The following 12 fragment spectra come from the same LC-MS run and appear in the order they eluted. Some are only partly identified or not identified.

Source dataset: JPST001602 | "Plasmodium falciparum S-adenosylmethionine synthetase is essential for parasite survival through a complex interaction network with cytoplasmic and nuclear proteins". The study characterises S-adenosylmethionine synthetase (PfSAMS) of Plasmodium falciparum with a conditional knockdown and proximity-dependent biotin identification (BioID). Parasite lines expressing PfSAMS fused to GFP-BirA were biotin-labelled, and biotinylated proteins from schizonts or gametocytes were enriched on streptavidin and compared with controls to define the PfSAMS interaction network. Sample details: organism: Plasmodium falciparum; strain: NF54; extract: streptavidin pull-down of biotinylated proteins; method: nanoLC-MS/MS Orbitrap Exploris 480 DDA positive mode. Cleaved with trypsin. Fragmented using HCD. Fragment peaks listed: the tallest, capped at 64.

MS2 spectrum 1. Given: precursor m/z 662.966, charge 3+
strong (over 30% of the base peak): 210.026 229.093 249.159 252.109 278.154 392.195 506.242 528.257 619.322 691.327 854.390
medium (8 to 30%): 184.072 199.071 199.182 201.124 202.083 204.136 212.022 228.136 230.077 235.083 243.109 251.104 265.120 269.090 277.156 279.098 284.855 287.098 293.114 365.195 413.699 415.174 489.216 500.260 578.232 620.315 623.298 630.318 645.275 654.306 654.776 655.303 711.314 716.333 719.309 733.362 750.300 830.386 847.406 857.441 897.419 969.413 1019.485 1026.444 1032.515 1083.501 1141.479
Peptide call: YINHYYN(deam)GNNNINNMK
ID confidence: 0.90
Runners-up: none
Share of listed intensity explained: 59%; Precursor neutral mass: 1985.876 Da
Marked peaks:
internal IN	228.136
internal NN	229.093
a2	249.159
internal YN(deam)-CO	251.104
internal NH	252.109
b2	277.156
y2	278.154
internal YN(deam)	279.098
internal N(deam)GN	287.098
internal INH	365.195
y3	392.195
internal NHY	415.174
y4-NH3	489.216
a4	500.260
y4	506.242
b4	528.257
y5	619.322
b5	691.327
y6-NH3	716.333
y6	733.362
y7-NH3	830.386
y7	847.406
b6	854.390
b7	969.413
b8	1026.444

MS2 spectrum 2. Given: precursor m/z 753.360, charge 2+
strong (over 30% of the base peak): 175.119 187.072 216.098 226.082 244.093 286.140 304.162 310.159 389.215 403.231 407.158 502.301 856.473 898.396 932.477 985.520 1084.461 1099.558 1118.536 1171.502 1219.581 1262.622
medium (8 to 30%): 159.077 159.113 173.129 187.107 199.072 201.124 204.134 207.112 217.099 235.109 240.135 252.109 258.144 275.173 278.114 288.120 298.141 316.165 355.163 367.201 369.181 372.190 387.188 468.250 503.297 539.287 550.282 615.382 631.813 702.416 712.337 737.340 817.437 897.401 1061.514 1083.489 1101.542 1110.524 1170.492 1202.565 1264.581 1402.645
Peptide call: NEYNEK(bio)VVER
ID confidence: 0.90
Runners-up: none
Share of listed intensity explained: 41%; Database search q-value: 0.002; Precursor neutral mass: 1504.705 Da
Marked peaks:
y1	175.119
a2	216.098
a2 13C	217.099
b2-H2O	226.082
b2	244.093
y2	304.162
y3	403.231
b3	407.158
y4	502.301
y7 2+	550.282
y8 2+	631.813
y5	856.473
y6	985.520
y7	1099.558
b8	1202.565
y8	1262.622
Probable second peptide in the scan: ADVTGEDDSLLNQK/2 at m/z 752.86, with b2 187.072, y2 275.173, b3 286.140, b4 387.188, y3 389.215, y5 615.382, y6 702.416, y9 1061.514, y10 1118.536, y11 1219.581

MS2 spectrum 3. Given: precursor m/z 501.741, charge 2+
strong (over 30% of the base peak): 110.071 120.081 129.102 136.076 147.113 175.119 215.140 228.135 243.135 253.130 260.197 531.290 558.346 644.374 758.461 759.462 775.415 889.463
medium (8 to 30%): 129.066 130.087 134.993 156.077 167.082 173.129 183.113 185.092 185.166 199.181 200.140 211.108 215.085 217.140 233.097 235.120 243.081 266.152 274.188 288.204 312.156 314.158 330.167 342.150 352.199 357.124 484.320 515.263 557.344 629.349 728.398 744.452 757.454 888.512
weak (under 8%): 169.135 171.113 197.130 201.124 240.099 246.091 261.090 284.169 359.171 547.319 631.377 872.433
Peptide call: EMNIYVPH
ID confidence: 0.80
Runners-up: none
Precursor neutral mass: 1001.467 Da
Marked peaks:
Imm-H	110.071
Imm-Y	136.076
y1	156.077
a2	233.097
y2-H2O	235.120
b2-H2O	243.081
y2	253.130
b2	261.090
y3	352.199
b3-H2O	357.124
y4	515.263

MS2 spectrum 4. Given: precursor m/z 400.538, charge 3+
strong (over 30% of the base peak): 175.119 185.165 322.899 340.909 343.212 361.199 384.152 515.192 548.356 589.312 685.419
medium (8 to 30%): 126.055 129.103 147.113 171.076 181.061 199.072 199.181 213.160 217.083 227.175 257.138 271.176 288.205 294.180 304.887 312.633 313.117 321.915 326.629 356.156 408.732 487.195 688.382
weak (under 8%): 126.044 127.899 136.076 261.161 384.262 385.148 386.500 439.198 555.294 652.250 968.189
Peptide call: QSD(-h2o)AMHFLLR
ID confidence: 0.50
Runners-up: QS(-h2o)DAMHFLLR, probability 0.35
Too few site-determining ions to place the modification firmly.
Precursor neutral mass: 1198.592 Da
Marked peaks for the leading candidate:
y1	175.119
b2-NH3	199.072
internal LL-CO	199.181
internal LL	227.175
internal FL	261.161
y2-NH3	271.176
y2	288.205
b3	313.117
b6 2+	326.629
y5 2+	343.212
a4	356.156
b4	384.152
y3-NH3	384.262
y6 2+	408.732
a5	487.195
b5	515.192
y4	548.356
b6	652.250
y5	685.419

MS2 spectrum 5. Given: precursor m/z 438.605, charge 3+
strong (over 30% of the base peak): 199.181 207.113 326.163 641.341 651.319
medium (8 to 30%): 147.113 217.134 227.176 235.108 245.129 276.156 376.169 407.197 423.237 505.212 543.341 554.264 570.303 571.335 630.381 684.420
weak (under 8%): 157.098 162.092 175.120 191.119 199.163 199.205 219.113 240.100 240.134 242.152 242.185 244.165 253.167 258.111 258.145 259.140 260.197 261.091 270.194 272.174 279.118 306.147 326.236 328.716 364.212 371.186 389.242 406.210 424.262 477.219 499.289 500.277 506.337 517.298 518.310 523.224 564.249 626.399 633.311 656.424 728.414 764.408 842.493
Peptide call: LRPGFIIQELK
ID confidence: 0.90
Runners-up: none
Share of listed intensity explained: 15%; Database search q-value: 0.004; Precursor neutral mass: 1312.793 Da
Marked peaks:
y1	147.113
b3-H2O 2+	175.120
y2-H2O	242.185
b2-NH3	253.167
y2	260.197
b2	270.194
y3	389.242
b4	424.262
y4-H2O	499.289
y4-NH3	500.277
y4	517.298
a5	543.341
b5	571.335
y5	630.381
a6	656.424
b6	684.420

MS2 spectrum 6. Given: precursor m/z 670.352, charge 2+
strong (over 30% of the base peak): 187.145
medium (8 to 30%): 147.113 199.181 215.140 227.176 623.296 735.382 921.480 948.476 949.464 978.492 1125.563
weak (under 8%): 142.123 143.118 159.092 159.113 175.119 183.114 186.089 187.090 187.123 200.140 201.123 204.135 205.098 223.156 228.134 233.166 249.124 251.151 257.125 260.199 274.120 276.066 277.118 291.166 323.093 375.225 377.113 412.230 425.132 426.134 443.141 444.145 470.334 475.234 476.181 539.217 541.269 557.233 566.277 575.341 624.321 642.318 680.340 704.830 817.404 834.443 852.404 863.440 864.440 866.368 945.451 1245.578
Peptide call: TIFGSVC(cam)SIDLK
ID confidence: 0.99
Runners-up: none
Share of listed intensity explained: 51%; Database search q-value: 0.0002; Precursor neutral mass: 1338.689 Da
Marked peaks:
y1	147.113
internal SI-H2O	183.114
a2	187.145
internal SI	201.123
internal FG	205.098
b2	215.140
y2	260.199
y3	375.225
internal C(cam)SID	476.181
y5	575.341
y6	735.382
y7-NH3	817.404
y7	834.443
b8	852.404
y8	921.480
y9	978.492
y10	1125.563

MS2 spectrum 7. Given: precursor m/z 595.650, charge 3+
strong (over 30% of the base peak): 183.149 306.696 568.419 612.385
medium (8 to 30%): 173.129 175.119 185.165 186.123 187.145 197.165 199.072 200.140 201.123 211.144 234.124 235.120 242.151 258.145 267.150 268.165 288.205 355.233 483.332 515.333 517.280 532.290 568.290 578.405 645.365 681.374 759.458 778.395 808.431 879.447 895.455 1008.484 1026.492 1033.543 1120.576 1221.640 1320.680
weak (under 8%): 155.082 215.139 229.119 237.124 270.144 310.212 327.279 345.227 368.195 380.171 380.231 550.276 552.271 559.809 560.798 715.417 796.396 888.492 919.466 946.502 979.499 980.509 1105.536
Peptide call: HPYVAIDTEFPGIVAR
ID confidence: 0.99
Runners-up: none
Share of listed intensity explained: 44%; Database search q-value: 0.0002; Precursor neutral mass: 1783.928 Da
Marked peaks:
internal PG	155.082
y1	175.119
internal ID-CO	201.123
internal ID	229.119
b2	235.120
internal PGI	268.165
y6 2+	306.696
y3	345.227
b3-H2O	380.171
y7 2+	380.231
y5	515.333
b5-H2O	550.276
b5	568.290
y6	612.385
b6	681.374
y7	759.458
b7-H2O	778.395
b7	796.396
b8-H2O	879.447
y8	888.492
b9-H2O	1008.484
b9	1026.492

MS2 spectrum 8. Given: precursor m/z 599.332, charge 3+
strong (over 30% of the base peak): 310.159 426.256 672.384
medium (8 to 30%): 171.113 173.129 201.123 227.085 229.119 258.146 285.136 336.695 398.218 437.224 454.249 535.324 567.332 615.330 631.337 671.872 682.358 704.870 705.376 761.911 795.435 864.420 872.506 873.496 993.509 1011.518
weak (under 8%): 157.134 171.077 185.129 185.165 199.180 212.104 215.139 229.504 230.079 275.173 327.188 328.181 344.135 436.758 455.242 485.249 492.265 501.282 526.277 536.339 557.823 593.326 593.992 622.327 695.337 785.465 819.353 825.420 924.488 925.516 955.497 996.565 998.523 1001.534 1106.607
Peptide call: unassigned
Precursor neutral mass: 1794.974 Da

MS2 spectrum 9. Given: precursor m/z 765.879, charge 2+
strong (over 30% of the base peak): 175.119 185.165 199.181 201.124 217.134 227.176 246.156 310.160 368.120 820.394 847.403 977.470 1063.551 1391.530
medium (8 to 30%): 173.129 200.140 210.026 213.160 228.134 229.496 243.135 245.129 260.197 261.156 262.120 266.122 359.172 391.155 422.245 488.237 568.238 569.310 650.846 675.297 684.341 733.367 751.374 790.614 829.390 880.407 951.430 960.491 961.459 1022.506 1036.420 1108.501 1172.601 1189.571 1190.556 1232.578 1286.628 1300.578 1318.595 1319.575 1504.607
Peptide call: VLEN(deam)NIYDFFQK
ID confidence: 0.55
Runners-up: VLENN(deam)IYDFFQK, probability 0.40
Too few site-determining ions to place the modification firmly.
Precursor neutral mass: 1529.743 Da
Marked peaks for the leading candidate:
a2	185.165
b2	213.160
y3	422.245
y4	569.310
y5	684.341
y6-H2O	829.390
b7	847.403
y7	960.491
y9	1189.571
y10-H2O	1300.578
y10	1318.595

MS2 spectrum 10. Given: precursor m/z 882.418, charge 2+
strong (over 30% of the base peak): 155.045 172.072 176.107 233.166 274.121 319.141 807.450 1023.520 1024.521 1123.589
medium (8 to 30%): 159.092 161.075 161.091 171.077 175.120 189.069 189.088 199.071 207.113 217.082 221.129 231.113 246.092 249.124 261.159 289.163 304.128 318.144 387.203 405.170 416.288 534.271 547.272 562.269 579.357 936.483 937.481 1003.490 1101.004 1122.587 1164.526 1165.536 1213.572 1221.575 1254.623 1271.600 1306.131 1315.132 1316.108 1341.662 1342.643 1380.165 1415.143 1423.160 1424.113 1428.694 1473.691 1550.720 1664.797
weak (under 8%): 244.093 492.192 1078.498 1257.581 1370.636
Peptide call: GMFSSMVSEPMYGLVK via the M+1 peak
ID confidence: 0.90
Runners-up: none
Share of listed intensity explained: 25%; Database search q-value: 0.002; Precursor neutral mass: 1762.821 Da (M+1 peak)
Marked peaks:
a2	161.075
b2	189.069
y4	416.288
b5-H2O	492.192
y5	579.357
y7	807.450
y8	936.483
y8 13C	937.481
y9	1023.520
y9 13C	1024.521
y10	1122.587
y10 13C	1123.589

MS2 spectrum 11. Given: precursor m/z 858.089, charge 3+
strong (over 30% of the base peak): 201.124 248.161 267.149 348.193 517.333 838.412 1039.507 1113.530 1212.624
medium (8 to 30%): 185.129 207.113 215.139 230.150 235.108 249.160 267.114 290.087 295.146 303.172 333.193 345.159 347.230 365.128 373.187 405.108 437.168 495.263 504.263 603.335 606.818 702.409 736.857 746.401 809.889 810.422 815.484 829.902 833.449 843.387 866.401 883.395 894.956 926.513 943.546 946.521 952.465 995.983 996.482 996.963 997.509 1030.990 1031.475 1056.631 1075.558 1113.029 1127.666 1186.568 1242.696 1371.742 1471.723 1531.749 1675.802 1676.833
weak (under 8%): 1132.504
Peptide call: SLFFSSDIGFC(cam)VHELSNN(deam)GIVTK
ID confidence: 0.90
Runners-up: SLFFSSDIGFC(cam)VHELSN(deam)NGIVTK, probability 0.05
Too few site-determining ions to place the modification firmly.
Share of listed intensity explained: 69%; Precursor neutral mass: 2571.245 Da
Marked peaks for the leading candidate:
b2	201.124
internal FS-CO	207.113
y2-H2O	230.150
internal FS	235.108
y2	248.161
internal FF-CO	267.149
internal FF	295.146
y3	347.230
b3	348.193
internal GFC(cam)	365.128
internal FSSD	437.168
b4	495.263
y5	517.333
y11 2+	606.818
y7	746.401
y14 2+	809.889
y15-NH3 2+	829.902
y8	833.449
y15 2+	838.412
y16 2+	894.956
y9	946.521
y17 2+	952.465
y18 2+	995.983
y18 2+ 13C	996.482
y19-NH3 2+	1030.990
y19 2+	1039.507
y10	1075.558
y20 2+	1113.029
b20 2+	1113.530
y21 2+	1186.568
y11	1212.624
y13	1471.723
y15	1675.802

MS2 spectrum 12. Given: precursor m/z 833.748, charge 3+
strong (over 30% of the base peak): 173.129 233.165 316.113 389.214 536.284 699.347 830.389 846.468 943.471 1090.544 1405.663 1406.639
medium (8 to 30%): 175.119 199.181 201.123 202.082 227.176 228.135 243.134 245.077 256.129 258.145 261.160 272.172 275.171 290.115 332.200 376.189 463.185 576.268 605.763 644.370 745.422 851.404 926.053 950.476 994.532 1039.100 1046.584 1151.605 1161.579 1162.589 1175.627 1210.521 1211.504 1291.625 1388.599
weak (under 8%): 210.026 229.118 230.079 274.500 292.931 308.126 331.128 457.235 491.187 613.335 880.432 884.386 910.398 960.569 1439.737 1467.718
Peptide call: NSELDDHVWNIESITTNILER via the M+1 peak
ID confidence: 0.90
Runners-up: none
Share of listed intensity explained: 15%; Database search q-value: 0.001; Precursor neutral mass: 2498.222 Da (M+1 peak)
Marked peaks:
y1	175.119
b2	202.082
b3	331.128
b10 2+	605.763
y5	644.370
y6	745.422
y7	846.468
b8	910.398
y9	1046.584
y10	1175.627
b10	1210.521